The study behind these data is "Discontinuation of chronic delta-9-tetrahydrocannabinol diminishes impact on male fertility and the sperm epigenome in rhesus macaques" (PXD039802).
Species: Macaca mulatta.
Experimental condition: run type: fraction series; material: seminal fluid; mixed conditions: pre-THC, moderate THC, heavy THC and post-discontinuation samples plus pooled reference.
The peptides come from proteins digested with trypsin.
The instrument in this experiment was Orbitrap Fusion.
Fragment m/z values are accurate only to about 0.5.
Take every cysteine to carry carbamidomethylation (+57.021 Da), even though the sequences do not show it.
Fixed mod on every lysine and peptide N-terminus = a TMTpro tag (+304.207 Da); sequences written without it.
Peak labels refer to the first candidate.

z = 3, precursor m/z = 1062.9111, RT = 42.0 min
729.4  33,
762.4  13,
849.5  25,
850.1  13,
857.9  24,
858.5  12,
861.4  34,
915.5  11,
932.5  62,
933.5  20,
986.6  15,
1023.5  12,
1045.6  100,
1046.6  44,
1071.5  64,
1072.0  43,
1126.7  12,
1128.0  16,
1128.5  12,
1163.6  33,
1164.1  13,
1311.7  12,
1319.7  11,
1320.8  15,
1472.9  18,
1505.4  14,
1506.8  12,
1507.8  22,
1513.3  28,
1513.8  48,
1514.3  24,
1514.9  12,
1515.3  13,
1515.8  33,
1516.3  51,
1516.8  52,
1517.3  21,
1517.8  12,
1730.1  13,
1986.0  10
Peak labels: 1126.7 is y4; 1320.8 is y6; 729.4 is y7 2+; 857.9 is y9 2+; 1023.5 is y12 2+; 1071.5 is y13 2+; 1128.0 is y14 2+; 1163.6 is y15 2+; 762.4 is b4; 861.4 is b5; 932.5 is b6; 1045.6 is b7; 1472.9 is b11; 1311.7 is b18 2+; 915.5 is y10 2+ or b6-NH3; 933.5 is b6 isotope; 1046.6 is b7 isotope
Peptide call: SQNQVAIPSQDQEHGHKENK
Probability: 0.99
Modified residues: only the fixed ones | Matched intensity: 51% | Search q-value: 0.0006 | Protein: Semenogelin-2 (SEMG2, Q95196)